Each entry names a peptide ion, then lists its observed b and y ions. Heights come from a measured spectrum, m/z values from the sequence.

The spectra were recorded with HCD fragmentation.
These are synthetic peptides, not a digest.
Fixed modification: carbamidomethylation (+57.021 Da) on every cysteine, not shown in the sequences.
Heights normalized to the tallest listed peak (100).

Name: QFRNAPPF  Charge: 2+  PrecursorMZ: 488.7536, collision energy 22
(360.192, 100) <y3>;(617.315, 100) <b5>;(357.688, 85) <b6^2>;(263.139, 36) <y2>;(406.214, 34) <b7^2>;
(714.368, 21) <b6>;(309.161, 17) <b5^2>;(701.373, 9) <y6>;(166.086, 8) <y1>;(546.278, 4) <b4>;
(848.441, 3) <y7>;(276.134, 2) <b2>;(431.229, 2) <y4>;(432.235, 1) <b3>

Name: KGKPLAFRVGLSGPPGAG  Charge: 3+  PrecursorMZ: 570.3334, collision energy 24
(781.962, 100) <b16^2>;(656.398, 89) <b13^2>;(704.925, 37) <b14^2>;(301.151, 22) <y4>;(147.076, 13) <y2>;
(398.203, 10) <y5>;(584.372, 9) <b11^2>;(627.888, 7) <b12^2>;(449.785, 4) <b8^2>;(817.480, 4) <b17^2>;
(455.225, 3) <y6>;(499.319, 2) <b9^2>;(542.257, 2) <y7>;(314.219, 1) <b3>;(527.830, 1) <b10^2>

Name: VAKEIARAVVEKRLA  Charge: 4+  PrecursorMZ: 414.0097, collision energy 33
(677.912, 100) <y12^2>;(613.391, 40) <y11^2>;(494.975, 22) <y13^3>;(358.227, 15) <y6^2>;(518.654, 15) <y14^3>;
(741.959, 15) <y13^2>;(171.113, 8) <b2>;(541.334, 6) <b5>;(715.446, 6) <y6>;(384.740, 5) <b7^2>;
(519.327, 5) <b10^2>;(409.263, 4) <y11^3>;(768.473, 4) <b7>;(428.250, 3) <b4>;(452.277, 3) <y12^3>;
(487.335, 3) <y4>;(556.849, 3) <y10^2>;(484.300, 2) <b13^3>;(521.330, 2) <y9^2>;(616.378, 2) <y5>;
(885.552, 2) <y8>;(359.240, 1) <y3>

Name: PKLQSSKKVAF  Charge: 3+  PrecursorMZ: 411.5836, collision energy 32
(166.086, 100) <y1>;(568.345, 34) <y10^2>;(226.155, 28) <b2>;(237.123, 28) <y2>;(504.298, 21) <y9^2>;
(766.446, 17) <y7>;(339.239, 16) <b3>;(464.287, 15) <y4>;(449.279, 12) <b8^2>;(534.332, 10) <b10^2>;
(592.382, 10) <y5>;(498.814, 9) <b9^2>;(641.362, 9) <b6>;(679.414, 8) <y6>;(447.756, 6) <y8^2>;
(769.457, 6) <b7>;(894.504, 5) <y8>;(383.727, 4) <y7^2>;(467.298, 4) <b4>;(1007.588, 4) <y9>;
(340.211, 3) <y6^2>;(897.552, 3) <b8>;(336.192, 2) <y3>;(554.330, 2) <b5>;(234.152, 1) <b4^2>;
(277.668, 1) <b5^2>

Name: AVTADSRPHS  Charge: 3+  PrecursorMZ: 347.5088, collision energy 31
(698.322, 100) <y6>;(583.295, 84) <y5>;(769.359, 43) <y7>;(292.151, 35) <y5^2>;(171.113, 28) <b2>;
(340.162, 18) <y3>;(385.183, 18) <y7^2>;(435.707, 17) <y8^2>;(496.263, 10) <y4>;(870.406, 9) <y8>;
(243.109, 8) <y2>;(106.050, 6) <y1>;(248.635, 6) <y4^2>;(349.664, 4) <y6^2>

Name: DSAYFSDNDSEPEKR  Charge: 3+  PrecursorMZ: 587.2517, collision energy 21
(662.294, 100) <y11^2>;(743.826, 70) <y12^2>;(779.344, 40) <y13^2>;(588.760, 39) <y10^2>;(274.103, 16) <b3>;
(203.066, 11) <b2>;(437.167, 9) <b4>;(545.244, 6) <y9^2>;(584.235, 3) <b5>;(303.214, 2) <y2>;
(487.731, 2) <y8^2>;(529.309, 2) <y4>

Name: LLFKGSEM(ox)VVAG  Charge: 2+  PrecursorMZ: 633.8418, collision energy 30
(461.739, 100) <b8^2>;(922.470, 78) <b8>;(1021.539, 76) <b9>;(227.175, 34) <b2>;(147.076, 24) <y2>;
(511.273, 23) <b9^2>;(775.435, 14) <b7>;(246.145, 11) <y3>;(1120.607, 8) <b10>;(1040.508, 6) <y10>;
(374.244, 3) <b3>;(388.221, 3) <b7^2>;(560.807, 3) <b10^2>

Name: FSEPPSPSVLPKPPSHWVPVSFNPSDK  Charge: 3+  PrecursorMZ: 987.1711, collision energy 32
(990.489, 100) <y9>;(446.225, 54) <y4>;(847.420, 49) <y15^2>;(1158.113, 26) <y21^2>;(959.994, 22) <y17^2>;
(1250.155, 20) <y23^2>;(560.267, 19) <y5>;(1089.557, 19) <y10>;(1298.682, 15) <y24^2>;(1693.833, 15) <y15>;
(794.368, 14) <y7>;(1016.536, 12) <y18^2>;(235.108, 11) <b2>;(1275.637, 11) <y11>;(147.113, 8) <y1>;
(262.140, 8) <y2>;(447.222, 6) <y8^2>;(893.436, 6) <y8>;(928.441, 5) <b9>;(1412.696, 5) <y12>;
(1596.781, 5) <y14>;(461.203, 4) <b4>;(707.336, 4) <y6>;(911.468, 4) <y16^2>;(1201.629, 4) <y22^2>;
(349.172, 3) <y3>;(364.150, 3) <b3>;(397.688, 3) <y7^2>;(495.748, 3) <y9^2>;(645.288, 3) <b6>;
(706.852, 3) <y12^2>;(1041.525, 3) <b10>;(1066.070, 3) <y19^2>;(1109.586, 3) <y20^2>;(1200.623, 2) <b22^2>;
(1407.200, 2) <b26^2>

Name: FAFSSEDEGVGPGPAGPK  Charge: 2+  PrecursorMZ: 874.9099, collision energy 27
(680.373, 100) <y8>;(836.462, 36) <y10>;(623.351, 30) <y7>;(219.113, 25) <b2>;(1080.532, 24) <y12>;
(1383.639, 22) <y15>;(1296.607, 21) <y14>;(1209.575, 15) <y13>;(965.505, 14) <y11>;(301.187, 12) <y3>;
(779.441, 12) <y9>;(366.181, 11) <b3>;(765.857, 9) <y16^2>;(469.277, 7) <y5>;(453.213, 6) <b4>;
(1069.447, 6) <b10>;(244.166, 5) <y2>;(970.379, 5) <b9>;(1530.707, 5) <y16>;(784.315, 4) <b7>;
(526.298, 3) <y6>;(669.288, 3) <b6>;(913.357, 3) <b8>;(648.807, 2) <y14^2>;(692.323, 2) <y15^2>;
(1126.469, 2) <b11>;(372.224, 1) <y4>;(540.245, 1) <b5>